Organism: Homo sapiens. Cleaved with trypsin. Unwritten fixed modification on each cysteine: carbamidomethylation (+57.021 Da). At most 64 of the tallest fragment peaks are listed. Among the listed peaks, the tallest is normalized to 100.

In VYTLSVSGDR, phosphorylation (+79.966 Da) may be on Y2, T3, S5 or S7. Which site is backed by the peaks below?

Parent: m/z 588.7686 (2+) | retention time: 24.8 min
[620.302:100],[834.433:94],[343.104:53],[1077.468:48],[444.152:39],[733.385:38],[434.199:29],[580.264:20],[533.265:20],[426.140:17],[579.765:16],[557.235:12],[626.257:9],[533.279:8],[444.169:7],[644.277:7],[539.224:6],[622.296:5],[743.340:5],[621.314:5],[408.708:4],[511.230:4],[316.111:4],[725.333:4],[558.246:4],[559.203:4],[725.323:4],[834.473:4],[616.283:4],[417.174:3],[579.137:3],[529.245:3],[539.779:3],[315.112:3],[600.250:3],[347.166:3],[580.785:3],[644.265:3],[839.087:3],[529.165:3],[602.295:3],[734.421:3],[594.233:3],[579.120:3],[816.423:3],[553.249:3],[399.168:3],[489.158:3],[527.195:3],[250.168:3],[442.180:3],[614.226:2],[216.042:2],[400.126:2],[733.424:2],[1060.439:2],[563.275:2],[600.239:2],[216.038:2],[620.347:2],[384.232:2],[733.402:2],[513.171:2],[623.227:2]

Y2 carries the modification: VY[Phospho]TLSVSGDR. Putting the modification on Y2 matches b2 at 343.104 and y8 at 834.433; putting it on T3 does not. The modification must be on Y2, not on S5, to fit b2 at 343.104, y6 at 620.302 and y8 at 834.433. Ion(s) b2 at 343.104, y6 at 620.302 and y8 at 834.433: match for Y2, no match for S7.

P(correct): 99%
Peak labels: {"620.30": "y6", "834.43": "y8", "343.10": "b2", "1077.47": "y9", "444.15": "b3", "733.39": "y7", "434.20": "y4", "580.26": "p-NH3++", "533.27": "y5", "426.14": "b3-H2O", "579.77": "p-H2O++", "557.24": "b4", "626.26": "b5-H2O", "539.22": "y9++", "743.34": "b6", "408.71": "y8-H2O++", "725.32": "b6-H2O", "417.17": "y4-NH3", "529.25": "a4", "539.78": "p-H3PO4++", "315.11": "a2", "347.17": "y3", "644.27": "b5", "602.30": "y6-H2O", "816.42": "y8-H2O", "216.04": "immonium Y(ph)", "1060.44": "y9-NH3"}